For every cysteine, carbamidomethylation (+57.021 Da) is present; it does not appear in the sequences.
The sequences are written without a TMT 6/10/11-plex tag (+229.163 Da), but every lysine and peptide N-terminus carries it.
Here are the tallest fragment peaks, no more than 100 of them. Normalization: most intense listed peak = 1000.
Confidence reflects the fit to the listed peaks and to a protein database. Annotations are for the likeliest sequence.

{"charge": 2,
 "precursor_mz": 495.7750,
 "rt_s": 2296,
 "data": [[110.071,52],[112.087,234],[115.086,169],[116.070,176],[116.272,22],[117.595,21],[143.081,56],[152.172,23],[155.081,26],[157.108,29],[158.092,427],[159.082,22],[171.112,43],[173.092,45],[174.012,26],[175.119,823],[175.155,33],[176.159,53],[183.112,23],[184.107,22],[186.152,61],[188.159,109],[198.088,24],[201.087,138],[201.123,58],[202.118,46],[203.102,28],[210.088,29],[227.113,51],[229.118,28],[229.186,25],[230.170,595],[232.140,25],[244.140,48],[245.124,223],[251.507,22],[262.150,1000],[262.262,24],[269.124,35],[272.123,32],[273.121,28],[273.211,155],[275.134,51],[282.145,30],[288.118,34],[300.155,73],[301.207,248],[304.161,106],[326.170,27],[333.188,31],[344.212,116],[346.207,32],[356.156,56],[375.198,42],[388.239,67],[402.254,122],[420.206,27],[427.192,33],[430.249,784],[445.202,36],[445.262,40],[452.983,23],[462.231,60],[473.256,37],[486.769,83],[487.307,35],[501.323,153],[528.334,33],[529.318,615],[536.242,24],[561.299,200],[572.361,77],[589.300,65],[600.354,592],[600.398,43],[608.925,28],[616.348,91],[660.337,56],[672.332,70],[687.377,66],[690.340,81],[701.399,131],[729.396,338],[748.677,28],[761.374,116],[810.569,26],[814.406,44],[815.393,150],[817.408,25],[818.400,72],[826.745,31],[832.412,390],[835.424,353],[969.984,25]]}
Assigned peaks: imm. R-NH3 at 112.087; y1-H2O at 157.108; y1-NH3 at 158.092; internal VA at 171.112; internal AE-CO at 173.092; y1 at 175.119; internal AE at 201.087; internal EV-CO at 201.123; internal EV at 229.118; whole tag at 230.170; y2-H2O at 244.140; y2-NH3 at 245.124; y2 at 262.150; a1 at 273.211; internal EVA-H2O at 282.145; internal AES at 288.118; internal EVA at 300.155; b1 at 301.207; a2 at 402.254; b2 at 430.249; y4-NH3 at 445.202; y4 at 462.231; p-H2O++ at 486.769; a3 at 501.323; b3 at 529.318; y5 at 561.299; a4 at 572.361; b4 at 600.354; y6-H2O at 672.332; y6 at 690.340; a5 at 701.399; b5 at 729.396
Proposed peptide: AEVAESR (very strong, 98%)
Modified residues: only the fixed ones
Matched intensity: 67%
Backbone bonds with an ion: 6 of 6
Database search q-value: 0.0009

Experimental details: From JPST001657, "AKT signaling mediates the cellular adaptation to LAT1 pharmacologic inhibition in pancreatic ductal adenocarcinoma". organism=Homo sapiens. Experimental condition: strain: MIA PaCa-2; material: cells. Enzyme used for proteolysis: trypsin. Mass spectrometer: Q Exactive.